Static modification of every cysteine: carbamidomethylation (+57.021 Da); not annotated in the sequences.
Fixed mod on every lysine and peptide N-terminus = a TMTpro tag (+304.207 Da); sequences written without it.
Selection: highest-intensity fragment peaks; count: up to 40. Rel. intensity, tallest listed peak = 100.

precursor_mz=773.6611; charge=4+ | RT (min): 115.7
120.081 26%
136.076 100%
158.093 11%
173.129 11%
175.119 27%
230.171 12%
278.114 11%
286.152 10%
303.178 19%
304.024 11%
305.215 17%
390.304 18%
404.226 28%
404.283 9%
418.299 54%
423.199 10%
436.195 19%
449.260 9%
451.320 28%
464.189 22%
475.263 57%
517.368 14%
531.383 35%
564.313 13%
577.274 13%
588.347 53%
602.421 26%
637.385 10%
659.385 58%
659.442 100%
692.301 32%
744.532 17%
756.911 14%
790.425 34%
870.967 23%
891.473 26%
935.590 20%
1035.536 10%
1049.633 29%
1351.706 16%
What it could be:
1. ILAGLYNPGDGHIDPYSLTMALATGAR	almost certain, 99%
PTMs: only the fixed ones
Calculated monoisotopic mass: 3090.6133 Da
Matched intensity: 80%
Bond coverage: 16 of 26
From protein: Dimethylglycine dehydrogenase, mitochondrial (Dmgdh, Q63342)
Location: 174-200
Measured neutral mass: 3090.615 Da
Matched peaks: y1 = 175.119; y3 = 303.178; y4 = 404.226; y5 = 475.263; y6 = 588.347; y7 = 659.385; y8 = 790.425; y9 = 891.473; y13 = 1351.706; b1 = 418.299; b2 = 531.383; b3 = 602.421; b4 = 659.442; b6 = 935.590; b7 = 1049.633; b12(2+) = 756.911; b14(2+) = 870.967; y1-17 = 158.093; y3-17 = 286.152; b17-18(2+) = 1035.536; a1 = 390.304; internal YN = 278.114; internal DGHI = 423.199; internal PGDGH = 464.189; internal PGDGHI = 577.274; Y immonium = 136.076; whole tag = 305.215

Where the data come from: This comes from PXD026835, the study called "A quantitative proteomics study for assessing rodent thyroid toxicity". Origin (species): Rattus norvegicus. Tissue lysed in RIPA buffer with inhibitors; SP3 digestion with trypsin; TMTpro 16-plex labelling; two fractions; nano-LC (UltiMate 3000, NanoMate ESI) on Q Exactive HF, top-15 data-dependent acquisition. The sample: strain: Wistar (RjHan:WI), male; material: liver; fraction: 2. Proteins were digested with trypsin. Data were collected with HCD fragmentation on Q Exactive HF.